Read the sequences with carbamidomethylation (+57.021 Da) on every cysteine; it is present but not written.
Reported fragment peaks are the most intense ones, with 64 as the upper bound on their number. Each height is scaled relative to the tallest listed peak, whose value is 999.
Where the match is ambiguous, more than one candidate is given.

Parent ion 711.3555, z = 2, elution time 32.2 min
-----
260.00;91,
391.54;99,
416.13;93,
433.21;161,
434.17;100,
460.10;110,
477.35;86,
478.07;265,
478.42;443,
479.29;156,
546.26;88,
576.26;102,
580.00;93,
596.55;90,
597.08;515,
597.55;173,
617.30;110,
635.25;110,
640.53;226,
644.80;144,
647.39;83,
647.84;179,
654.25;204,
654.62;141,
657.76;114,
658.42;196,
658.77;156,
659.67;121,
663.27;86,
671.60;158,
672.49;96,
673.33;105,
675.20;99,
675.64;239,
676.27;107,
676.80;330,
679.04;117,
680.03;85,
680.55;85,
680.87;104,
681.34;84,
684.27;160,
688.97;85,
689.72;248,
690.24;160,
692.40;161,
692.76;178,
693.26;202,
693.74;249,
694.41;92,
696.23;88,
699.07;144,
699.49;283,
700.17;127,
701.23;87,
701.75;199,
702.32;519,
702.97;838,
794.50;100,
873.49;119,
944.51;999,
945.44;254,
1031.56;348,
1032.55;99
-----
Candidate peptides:
1) RAAISESNDSPFK - very likely, 85%
Modifications: none; Elemental formula: C60H96N18O22; Calculated mass: 1420.6947 Da; Precursor mass error: +1.3 ppm; Intensity explained: 25%; Cleavages seen: 3 of 12; Stretches of unproven order: R1-E6, S7-D9, P11-K13
Annotated peaks: 478.42 -> y4, 479.29 -> y4 M+1, 702.32 -> precursor-H2O^2, 794.50 -> y7, 944.51 -> b9, 945.44 -> b9 M+1, 1031.56 -> b10, 1032.55 -> b10 M+1

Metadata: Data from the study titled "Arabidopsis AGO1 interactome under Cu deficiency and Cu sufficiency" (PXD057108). This one is from Arabidopsis thaliana. Recorded for this sample: strain: Col-0; material: seedlings; time: 12 days growth; extract: Strep-Tactin affinity purification of TST-AGO1 complexes. The digestion used trypsin. Run on Orbitrap Fusion, fragmented with CID. Fragments were measured at unit resolution, so match them within 0.5 m/z.